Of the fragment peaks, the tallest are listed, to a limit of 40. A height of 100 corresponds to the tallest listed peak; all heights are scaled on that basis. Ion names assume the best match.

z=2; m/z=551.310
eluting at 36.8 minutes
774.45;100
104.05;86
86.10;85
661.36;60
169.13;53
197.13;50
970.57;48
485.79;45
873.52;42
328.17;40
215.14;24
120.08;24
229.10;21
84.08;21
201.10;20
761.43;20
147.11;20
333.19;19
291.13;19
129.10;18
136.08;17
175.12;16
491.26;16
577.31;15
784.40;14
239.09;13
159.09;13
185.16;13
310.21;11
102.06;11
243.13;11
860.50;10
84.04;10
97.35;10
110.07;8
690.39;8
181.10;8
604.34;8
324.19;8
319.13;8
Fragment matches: 147.11 [y1]; 333.19 [y2]; 491.26 [y4]; 604.34 [y5]; 661.36 [y6]; 774.45 [y7]; 873.52 [y8]; 970.57 [y9]; 485.79 [y9^2]; 229.10 [b2]; 328.17 [b3]; 129.10 [y1-18]; 201.10 [a2]; 169.13 [int(PV-28)]; 197.13 [int(PV)]; 310.21 [int(PVL)]; 84.08 [imm K-17]; 86.10 [imm L/I]; 104.05 [imm M]; 159.09 [imm W]
Candidate: MPVLGLGTWK, confident
Modifications: none | Elemental formula: C52H84N12O12S | Share of listed intensity explained: 74% | Backbone bonds with an ion: 8 of 9 | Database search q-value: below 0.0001

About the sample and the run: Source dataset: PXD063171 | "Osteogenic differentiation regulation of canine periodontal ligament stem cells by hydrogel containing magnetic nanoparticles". Species of origin: Canis lupus lupus. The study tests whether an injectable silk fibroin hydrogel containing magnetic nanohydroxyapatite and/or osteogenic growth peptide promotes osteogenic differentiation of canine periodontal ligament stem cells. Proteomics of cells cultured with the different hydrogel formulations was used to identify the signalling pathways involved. The sample: material: periodontal ligament stem cells. The proteins had been digested by trypsin. Instrument: Q Exactive.